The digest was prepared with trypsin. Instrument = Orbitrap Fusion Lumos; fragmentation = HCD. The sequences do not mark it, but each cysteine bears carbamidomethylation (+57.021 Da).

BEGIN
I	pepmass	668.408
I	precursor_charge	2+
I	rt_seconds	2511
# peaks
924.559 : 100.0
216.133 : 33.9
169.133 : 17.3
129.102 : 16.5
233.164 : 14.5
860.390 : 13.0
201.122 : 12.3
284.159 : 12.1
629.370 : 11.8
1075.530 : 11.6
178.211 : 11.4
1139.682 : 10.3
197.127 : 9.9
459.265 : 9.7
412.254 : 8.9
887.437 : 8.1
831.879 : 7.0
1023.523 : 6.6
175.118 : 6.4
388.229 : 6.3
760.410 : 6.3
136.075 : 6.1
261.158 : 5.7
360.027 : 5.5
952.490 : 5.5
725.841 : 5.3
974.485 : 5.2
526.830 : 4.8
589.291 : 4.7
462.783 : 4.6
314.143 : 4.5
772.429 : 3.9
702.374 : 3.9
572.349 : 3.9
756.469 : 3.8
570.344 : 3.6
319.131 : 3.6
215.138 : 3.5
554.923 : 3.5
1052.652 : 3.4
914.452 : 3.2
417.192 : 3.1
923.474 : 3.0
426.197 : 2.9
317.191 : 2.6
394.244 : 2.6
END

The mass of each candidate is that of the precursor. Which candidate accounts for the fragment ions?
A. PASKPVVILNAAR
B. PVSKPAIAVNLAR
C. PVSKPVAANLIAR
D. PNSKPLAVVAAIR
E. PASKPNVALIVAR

B (PVSKPAIAVNLAR).

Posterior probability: 99%
Marked peaks: a2 (169.133), y1 (175.118), b2 (197.127), int(SK) (216.133), b3 (284.159), b4-H2O (394.244), b4 (412.254), y9++ (462.783), y10++ (526.830), y11++ (570.344), y5 (572.349), y7 (756.469), y9 (924.559), y10 (1052.652), y11 (1139.682)